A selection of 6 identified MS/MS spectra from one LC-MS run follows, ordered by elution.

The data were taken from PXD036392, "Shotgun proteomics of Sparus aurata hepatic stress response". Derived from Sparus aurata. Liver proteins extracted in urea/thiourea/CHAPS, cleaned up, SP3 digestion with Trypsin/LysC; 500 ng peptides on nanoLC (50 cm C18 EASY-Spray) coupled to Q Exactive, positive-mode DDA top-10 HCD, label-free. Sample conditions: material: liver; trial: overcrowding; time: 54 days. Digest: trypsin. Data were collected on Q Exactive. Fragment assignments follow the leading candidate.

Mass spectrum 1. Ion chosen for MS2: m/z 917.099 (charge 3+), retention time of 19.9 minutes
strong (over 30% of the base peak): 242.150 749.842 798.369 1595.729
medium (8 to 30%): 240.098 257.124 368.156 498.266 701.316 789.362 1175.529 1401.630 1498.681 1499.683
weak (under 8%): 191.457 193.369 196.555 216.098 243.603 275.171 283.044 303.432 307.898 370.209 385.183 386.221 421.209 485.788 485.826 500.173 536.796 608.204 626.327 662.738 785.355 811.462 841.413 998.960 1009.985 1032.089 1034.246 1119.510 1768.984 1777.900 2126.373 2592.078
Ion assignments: internal QS at 216.10; b2 at 242.15; internal QQ at 257.12; y2 at 275.17; b3 at 370.21; internal QQQ at 385.18; internal PPPE at 421.21; b4 at 498.27; b5 at 626.33; y13++ at 701.32; y14++ at 749.84; y15-H2O++ at 789.36; y15++ at 798.37; b7 at 841.41; y11 at 1175.53; y13 at 1401.63; y14 at 1498.68; y14 iso1 at 1499.68; y15 at 1595.73
Ranking:
1. LQQQQQSQGQPPPEGGEGEREGEQK | 90%
Formula: C111H177N37O45; Share of listed intensity explained: 68%; Organism: Sparus aurata; Measured neutral mass: 2748.275 Da

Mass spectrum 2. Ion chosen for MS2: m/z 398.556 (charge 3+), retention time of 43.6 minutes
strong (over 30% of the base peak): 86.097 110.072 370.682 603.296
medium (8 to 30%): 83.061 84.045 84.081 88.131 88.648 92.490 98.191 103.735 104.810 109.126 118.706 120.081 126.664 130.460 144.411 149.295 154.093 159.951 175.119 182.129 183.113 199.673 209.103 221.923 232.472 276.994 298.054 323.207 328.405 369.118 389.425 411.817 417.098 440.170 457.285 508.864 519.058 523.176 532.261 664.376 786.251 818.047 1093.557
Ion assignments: immonium Q-NH3 at 84.05; immonium L/I at 86.10; immonium H at 110.07; y1 at 175.12; internal HA at 209.10; b3-H2O at 323.21; y6++ at 370.68; y4 at 532.26; y5 at 603.30
Ranking:
1. QVIIHAGWNR | 90%
Formula: C54H84N18O13; Share of listed intensity explained: 44%; Organism: Sparus aurata; Measured neutral mass: 1192.646 Da

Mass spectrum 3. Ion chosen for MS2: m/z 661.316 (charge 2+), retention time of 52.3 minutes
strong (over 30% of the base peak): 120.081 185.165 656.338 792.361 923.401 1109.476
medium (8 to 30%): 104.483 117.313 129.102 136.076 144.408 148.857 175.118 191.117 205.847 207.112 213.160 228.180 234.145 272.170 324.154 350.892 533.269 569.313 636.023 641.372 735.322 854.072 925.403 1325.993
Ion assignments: y1 at 175.12; a2 at 185.17; b2 at 213.16; y5 at 533.27; y7 at 792.36; y8 at 923.40; y10 at 1109.48
Ranking:
1. LVGEMMQETGAR | 90%
Formula: C53H92N16O19S2; Share of listed intensity explained: 40%; Organism: Sparus aurata; Measured neutral mass: 1320.617 Da

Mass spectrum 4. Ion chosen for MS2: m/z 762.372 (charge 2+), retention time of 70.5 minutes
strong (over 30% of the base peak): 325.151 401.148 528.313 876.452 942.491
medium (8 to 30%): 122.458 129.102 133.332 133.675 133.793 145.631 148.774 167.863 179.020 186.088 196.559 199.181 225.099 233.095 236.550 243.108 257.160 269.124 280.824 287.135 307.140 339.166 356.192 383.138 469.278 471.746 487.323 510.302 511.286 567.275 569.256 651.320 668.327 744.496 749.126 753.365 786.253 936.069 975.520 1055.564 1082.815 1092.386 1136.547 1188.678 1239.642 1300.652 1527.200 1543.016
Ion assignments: y1-H2O at 129.10; b2 at 186.09; b3-H2O at 269.12; b3 at 287.14; b4-NH3 at 401.15; y5-NH3 at 511.29; y5 at 528.31; prec-H2O++ at 753.37; y8 at 876.45; y9 at 975.52
Ranking:
1. QGTMMVGYQPLGNK | 90%
Formula: C65H106N18O20S2; Share of listed intensity explained: 33%; Organism: Sparus aurata; Measured neutral mass: 1522.729 Da

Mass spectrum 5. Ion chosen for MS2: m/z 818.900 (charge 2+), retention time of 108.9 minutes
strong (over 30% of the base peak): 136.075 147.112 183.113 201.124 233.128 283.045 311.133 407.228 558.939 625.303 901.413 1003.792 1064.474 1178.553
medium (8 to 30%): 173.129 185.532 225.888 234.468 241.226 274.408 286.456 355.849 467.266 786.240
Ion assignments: immonium Y at 136.08; y1 at 147.11; a2 at 173.13; b2-H2O at 183.11; b2 at 201.12; y3 at 407.23; y5 at 625.30; y7 at 901.41; y8 at 1064.47
Ranking:
1. ISATSIYFESMPYK | 90%
Formula: C76H113N15O23S; Share of listed intensity explained: 49%; Organism: Sparus aurata; Measured neutral mass: 1635.785 Da

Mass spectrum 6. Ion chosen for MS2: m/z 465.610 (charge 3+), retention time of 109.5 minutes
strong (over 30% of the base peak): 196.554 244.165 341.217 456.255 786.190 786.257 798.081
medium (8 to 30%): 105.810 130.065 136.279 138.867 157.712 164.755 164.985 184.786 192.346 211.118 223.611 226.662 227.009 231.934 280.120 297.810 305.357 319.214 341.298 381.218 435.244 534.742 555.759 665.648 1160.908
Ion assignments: b2-NH3 at 211.12; y2 at 244.17; y3 at 341.22; b4 at 456.26
Ranking:
1. ARLDWSVLLPPK | 90%
Formula: C66H107N17O16; Share of listed intensity explained: 21%; Organism: Sparus aurata; Measured neutral mass: 1393.808 Da